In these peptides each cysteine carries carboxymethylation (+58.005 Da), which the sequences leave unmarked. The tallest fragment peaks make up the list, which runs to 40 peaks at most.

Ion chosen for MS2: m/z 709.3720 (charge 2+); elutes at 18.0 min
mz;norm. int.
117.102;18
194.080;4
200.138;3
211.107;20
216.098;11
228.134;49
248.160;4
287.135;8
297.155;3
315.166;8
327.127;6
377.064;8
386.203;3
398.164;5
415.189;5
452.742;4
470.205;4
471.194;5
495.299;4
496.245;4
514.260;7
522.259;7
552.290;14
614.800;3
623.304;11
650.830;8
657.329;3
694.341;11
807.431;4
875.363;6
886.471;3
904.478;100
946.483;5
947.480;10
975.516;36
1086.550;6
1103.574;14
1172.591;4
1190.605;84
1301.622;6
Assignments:
| m/z | ion |
|---|---|
| 200.138 | a2 |
| 211.107 | b2-NH3 |
| 216.098 | internal-QS |
| 228.134 | b2 |
| 248.160 | y2 |
| 287.135 | internal-SQA |
| 297.155 | b3-H2O |
| 315.166 | b3 |
| 415.189 | internal-QSQA |
| 452.742 | y8^2+ |
| 496.245 | b5-H2O |
| 514.260 | b5 |
| 522.259 | y4 |
| 552.290 | y10^2+ |
| 623.304 | y5 |
| 650.830 | y12-H2O^2+ |
| 657.329 | internal-PLATCL |
| 694.341 | y6 |
| 807.431 | y7 |
| 886.471 | y8-H2O |
| 904.478 | y8 |
| 975.516 | y9 |
| 1086.550 | y10-NH3 |
| 1103.574 | y10 |
| 1172.591 | y11-H2O |
| 1190.605 | y11 |
ID: VQSQAPLATCLTK
Match probability: 0.99
Mods: only the fixed ones
Formula: C60H104N16O21S
Precursor mass error: +0.8 ppm
Backbone bonds with an ion: 9 of 12
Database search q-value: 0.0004
Species: Homo sapiens

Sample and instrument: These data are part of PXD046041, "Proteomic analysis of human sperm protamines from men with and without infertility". Organism: Homo sapiens. Recorded for this sample: material: sperm; extract: acid-extracted protamines, gel bands of protamine 1 and 2. Digestion protease: trypsin. The instrument used was Orbitrap Fusion Lumos.